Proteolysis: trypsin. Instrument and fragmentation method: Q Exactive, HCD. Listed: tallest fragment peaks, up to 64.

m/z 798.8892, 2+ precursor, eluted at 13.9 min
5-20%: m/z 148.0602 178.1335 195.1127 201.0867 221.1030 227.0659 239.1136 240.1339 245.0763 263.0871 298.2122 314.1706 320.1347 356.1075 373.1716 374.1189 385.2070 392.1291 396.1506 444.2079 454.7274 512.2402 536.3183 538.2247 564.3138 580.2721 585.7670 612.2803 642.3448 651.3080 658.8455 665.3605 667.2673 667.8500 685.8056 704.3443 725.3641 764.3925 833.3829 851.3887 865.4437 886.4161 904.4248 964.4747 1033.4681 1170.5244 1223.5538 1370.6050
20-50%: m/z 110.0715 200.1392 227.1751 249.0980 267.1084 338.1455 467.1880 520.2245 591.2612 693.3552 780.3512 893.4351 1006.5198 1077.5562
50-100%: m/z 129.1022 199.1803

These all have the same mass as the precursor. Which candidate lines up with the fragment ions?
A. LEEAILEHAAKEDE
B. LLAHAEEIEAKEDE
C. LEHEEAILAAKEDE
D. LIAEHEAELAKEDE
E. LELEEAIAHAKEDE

(D)

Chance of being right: 0.99
Explained peaks: 199.1803 a2+, 227.1751 b2+, 893.4351 b8+, 520.2245 y4+, 110.0715 immonium H, 1077.5562 b10+, 267.1084 internal EH, 1006.5198 b9+, 467.1880 internal AEHE, 249.0980 internal EH-H2O, 200.1392 internal AK, 693.3552 b6+, 338.1455 internal AEH, 591.2612 y5+, 585.7670 y10++, 298.2122 b3+, 764.3925 b7+, 564.3138 b5+, 904.4248 y8+, 536.3183 a5+, 148.0602 y1+, 667.8500 b12++, 314.1706 internal IAE, 685.8056 y12++, 725.3641 b13++, 1170.5244 y10+, 201.0867 internal AE, 1370.6050 y12+, 245.0763 y2-H2O+, 704.3443 y6+, 1033.4681 y9+, 263.0871 y2+, 373.1716 internal KED, 320.1347 internal AEH-H2O, 444.2079 internal AKED, 396.1506 internal EHE, 658.8455 b12-H2O++, 239.1136 internal EH-CO, 833.3829 y7+, 865.4437 a8+, 886.4161 y8-H2O+, 385.2070 internal AELA, 665.3605 a6+, 374.1189 y3-H2O+, 392.1291 y3+